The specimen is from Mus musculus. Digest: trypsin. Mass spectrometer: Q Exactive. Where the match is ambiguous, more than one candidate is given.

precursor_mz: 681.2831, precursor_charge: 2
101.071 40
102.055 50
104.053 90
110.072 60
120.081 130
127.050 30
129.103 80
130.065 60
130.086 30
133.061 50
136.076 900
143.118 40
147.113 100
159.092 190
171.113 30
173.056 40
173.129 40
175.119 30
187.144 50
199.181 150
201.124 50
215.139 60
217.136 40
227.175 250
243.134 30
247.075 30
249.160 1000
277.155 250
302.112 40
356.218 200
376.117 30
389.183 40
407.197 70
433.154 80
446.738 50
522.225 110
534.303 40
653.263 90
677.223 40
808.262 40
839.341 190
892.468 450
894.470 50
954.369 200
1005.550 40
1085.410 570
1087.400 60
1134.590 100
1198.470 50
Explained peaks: 147.11 (y1 +K) | 407.20 (y3 +EM) | 522.23 (y4 +D) | 653.26 (y5 +M) | 839.34 (y6 +W) | 954.37 (y7 +D) | 1085.41 (y8 +M) | 277.16 (b2 +YI) | 129.10 (y1-H2O) | 130.09 (y1-NH3) | 389.18 (y3-H2O) | 249.16 (a2) | 247.08 (MD internal) | 302.11 (DW internal) | 376.12 (MDE internal) | 433.15 (MDW internal) | 102.06 (imm. E) | 104.05 (imm. M) | 136.08 (imm. Y) | 159.09 (imm. W)
Likeliest peptide: YIMDWMDEMK
Probability correct: 99%
Also possible: none
Chemical formula: C60H88N12O18S3
Calculated mass: 1360.5502 Da
Precursor mass error: +1.1 ppm
Intensity explained: 64%
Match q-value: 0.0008